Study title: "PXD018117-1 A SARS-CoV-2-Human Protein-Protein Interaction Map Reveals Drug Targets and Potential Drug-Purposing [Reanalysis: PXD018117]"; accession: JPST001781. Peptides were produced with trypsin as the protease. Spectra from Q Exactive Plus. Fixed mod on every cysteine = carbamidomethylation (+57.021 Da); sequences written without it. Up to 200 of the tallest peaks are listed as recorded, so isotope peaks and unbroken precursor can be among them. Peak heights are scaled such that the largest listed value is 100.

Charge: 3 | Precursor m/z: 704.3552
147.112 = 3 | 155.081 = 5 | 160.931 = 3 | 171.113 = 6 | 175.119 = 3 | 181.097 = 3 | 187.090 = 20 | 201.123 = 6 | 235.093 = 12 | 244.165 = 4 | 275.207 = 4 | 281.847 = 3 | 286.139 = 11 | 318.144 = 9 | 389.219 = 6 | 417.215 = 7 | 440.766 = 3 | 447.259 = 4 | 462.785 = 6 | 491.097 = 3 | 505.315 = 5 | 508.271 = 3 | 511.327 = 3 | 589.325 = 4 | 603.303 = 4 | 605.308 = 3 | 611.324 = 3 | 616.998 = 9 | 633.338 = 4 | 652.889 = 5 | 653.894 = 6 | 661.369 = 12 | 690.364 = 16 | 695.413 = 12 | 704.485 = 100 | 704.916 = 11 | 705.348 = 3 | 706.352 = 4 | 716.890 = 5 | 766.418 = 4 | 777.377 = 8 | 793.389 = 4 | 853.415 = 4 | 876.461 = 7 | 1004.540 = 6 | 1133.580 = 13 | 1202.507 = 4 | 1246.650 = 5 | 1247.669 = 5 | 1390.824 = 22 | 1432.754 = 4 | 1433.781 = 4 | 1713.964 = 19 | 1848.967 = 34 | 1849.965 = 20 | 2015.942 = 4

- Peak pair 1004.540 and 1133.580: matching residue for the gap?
  Delta = 129.040; match: glutamate (E) (residue mass 129.043).

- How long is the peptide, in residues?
  It has 19 residues.

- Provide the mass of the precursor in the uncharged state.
  Neutral mass = 3 × (m/z − 1.00728) = 2110.044 Da.

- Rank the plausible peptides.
  MMPGYVSVLESNLTAQDKK
Estimated probability: 0.99

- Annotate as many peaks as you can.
  1848.967  y17
1849.965  y17 13C
690.364  y6
1133.580  y10
235.093  a2
318.144  PGY internal
417.215  PGYV internal
876.461  y16^2+
1004.540  y9
716.890  y13^2+
1246.650  y11
275.207  y2
766.418  y14^2+
1432.754  y13
589.325  y5
147.112  y1

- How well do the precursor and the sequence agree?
  Calc. m/z 704.3552, error 0.0 ppm.

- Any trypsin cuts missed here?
  n = 1; after K18.